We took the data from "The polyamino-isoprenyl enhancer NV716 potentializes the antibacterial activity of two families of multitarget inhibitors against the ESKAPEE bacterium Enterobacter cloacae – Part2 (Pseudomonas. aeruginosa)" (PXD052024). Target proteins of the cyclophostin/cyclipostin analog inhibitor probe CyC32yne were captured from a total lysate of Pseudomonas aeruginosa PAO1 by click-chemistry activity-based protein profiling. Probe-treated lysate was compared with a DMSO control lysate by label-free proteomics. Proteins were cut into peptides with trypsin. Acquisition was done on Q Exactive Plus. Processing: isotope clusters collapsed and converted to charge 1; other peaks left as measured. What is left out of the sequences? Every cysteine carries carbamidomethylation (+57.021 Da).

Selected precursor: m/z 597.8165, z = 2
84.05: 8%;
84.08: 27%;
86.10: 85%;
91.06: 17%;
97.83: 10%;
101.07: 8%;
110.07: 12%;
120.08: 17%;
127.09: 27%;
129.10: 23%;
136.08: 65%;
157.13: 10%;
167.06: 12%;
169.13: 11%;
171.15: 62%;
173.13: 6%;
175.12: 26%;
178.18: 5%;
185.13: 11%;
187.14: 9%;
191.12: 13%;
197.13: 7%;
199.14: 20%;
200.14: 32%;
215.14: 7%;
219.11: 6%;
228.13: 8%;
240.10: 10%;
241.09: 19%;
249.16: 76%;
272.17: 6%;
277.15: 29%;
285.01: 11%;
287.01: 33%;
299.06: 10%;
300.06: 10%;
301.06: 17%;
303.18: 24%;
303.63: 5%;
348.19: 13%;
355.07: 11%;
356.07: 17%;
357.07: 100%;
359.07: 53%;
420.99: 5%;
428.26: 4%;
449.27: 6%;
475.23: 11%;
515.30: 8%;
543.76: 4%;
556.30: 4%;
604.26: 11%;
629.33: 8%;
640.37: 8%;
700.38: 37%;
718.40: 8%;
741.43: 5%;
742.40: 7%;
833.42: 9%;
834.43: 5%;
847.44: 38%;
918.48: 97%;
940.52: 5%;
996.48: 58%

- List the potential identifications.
  * YIAFANSPVGR - confident

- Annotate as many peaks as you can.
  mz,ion
86.10,L/I immonium
120.08,F immonium
136.08,Y immonium
175.12,y(1)
249.16,a(2)
277.15,b(2)
348.19,b(3)
428.26,y(4)
515.30,y(5)
629.33,y(6)
700.38,y(7)
847.44,y(8)
918.48,y(9)

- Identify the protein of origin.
  3-oxoacyl-ACP reductase (F7O97_29695, A0A643ISQ3), residues 5 to 15 (shared; other genes: 10).

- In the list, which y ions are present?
  y1, y4, y5, y6, y7, y8 and y9.